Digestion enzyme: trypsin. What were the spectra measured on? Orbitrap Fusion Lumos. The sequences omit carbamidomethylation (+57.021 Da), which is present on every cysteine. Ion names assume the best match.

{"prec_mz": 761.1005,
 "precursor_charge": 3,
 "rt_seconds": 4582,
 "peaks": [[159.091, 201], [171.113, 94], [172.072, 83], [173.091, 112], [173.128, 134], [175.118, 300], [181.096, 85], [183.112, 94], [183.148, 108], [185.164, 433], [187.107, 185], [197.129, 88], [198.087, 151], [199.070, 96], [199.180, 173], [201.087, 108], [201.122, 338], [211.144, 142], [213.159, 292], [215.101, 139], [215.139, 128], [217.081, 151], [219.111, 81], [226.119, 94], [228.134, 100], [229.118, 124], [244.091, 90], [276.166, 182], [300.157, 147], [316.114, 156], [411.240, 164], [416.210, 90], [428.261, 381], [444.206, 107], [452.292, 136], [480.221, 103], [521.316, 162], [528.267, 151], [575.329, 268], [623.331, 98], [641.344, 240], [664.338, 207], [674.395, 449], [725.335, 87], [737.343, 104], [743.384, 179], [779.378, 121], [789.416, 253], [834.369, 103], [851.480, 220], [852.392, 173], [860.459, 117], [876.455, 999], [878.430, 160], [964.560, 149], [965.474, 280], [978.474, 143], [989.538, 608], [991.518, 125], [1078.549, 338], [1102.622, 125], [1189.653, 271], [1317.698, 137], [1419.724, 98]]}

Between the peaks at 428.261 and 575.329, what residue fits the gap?
Spacing 147.068 -> phenylalanine (F), residue mass 147.068.

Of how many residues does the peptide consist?
Residue count: 21.

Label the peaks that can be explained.
* 175.118 = y1
* 428.261 = y4
* 575.329 = y5
* 674.395 = y6
* 789.416 = y7
* 876.455 = y8
* 989.538 = y9
* 1102.622 = y10
* 1189.653 = y11
* 1317.698 = y12
* 213.159 = b2
* 528.267 = b5
* 641.344 = b6
* 851.480 = b8
* 964.560 = b9
* 411.240 = y4-NH3
* 623.331 = b6-H2O
* 185.164 = a2
* 171.113 = VA internal
* 173.091 = AE-CO internal
* 173.128 = SL-CO internal
* 183.112 = SL-H2O internal
* 183.148 = IP-CO internal
* 187.107 = DV-CO internal
* 201.087 = AE internal
* 201.122 = SL internal
* 211.144 = IP internal
* 215.101 = DV internal
* 229.118 = DI internal
* 300.157 = VAE internal
* 316.114 = AED internal

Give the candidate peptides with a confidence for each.
- LVAEDIPLLQSLLSDVFPGVR [0.99]

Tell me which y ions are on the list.
y1, y4, y5, y6, y7, y8, y9, y10, y11 and y12.